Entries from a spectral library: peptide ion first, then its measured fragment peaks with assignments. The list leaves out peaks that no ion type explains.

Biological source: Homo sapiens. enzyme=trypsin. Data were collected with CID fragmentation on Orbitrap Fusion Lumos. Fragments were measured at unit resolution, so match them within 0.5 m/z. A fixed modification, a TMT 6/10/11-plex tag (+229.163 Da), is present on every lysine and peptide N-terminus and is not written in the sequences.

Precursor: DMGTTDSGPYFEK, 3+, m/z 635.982
456.8; 999 [y5²⁺]
505.2; 815 [y2]
701.4; 806 [b11²⁺]
376.2; 587 [y1]
618.7; 570 [b10-H2O²⁺]
652.2; 526 [y3]
765.9; 481 [b12²⁺]
994.3; 429 [b8]
546.4; 275 [b9²⁺]
485.3; 237 [y6²⁺]
756.9; 217 [b12-H2O²⁺]
537.4; 175 [b9-H2O²⁺]
937.3; 166 [b7]
488.8; 166 [b8-H2O²⁺]
850.2; 158 [b6]
506.3; 154 [y2 iso1]
815.3; 134 [y4]
528.7; 132 [y7²⁺]
912.4; 130 [y5]
995.4; 128 [b8 iso1]
692.7; 121 [b11-H2O²⁺ or b11-NH3²⁺]
653.3; 115 [y3 iso1]
735.2; 86 [b5]
377.1; 64 [y1 iso1]
606.2; 56 [a4]
Chance of being right: 0.99

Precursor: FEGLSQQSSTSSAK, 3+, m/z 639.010
553.8; 999 [b8²⁺]
447.1; 766 [y2]
376.0; 742 [y1]
682.3; 656 [b11-H2O²⁺]
725.7; 587 [b12-H2O²⁺]
770.4; 566 [b13²⁺ or y13²⁺]
510.2; 522 [b7²⁺]
588.0; 401 [b9-H2O²⁺]
534.2; 381 [y3]
891.2; 125 [b6]
448.2; 102 [y2 iso1]
1019.4; 98 [b7]
892.2; 76 [b6 iso1]
Chance of being right: 0.99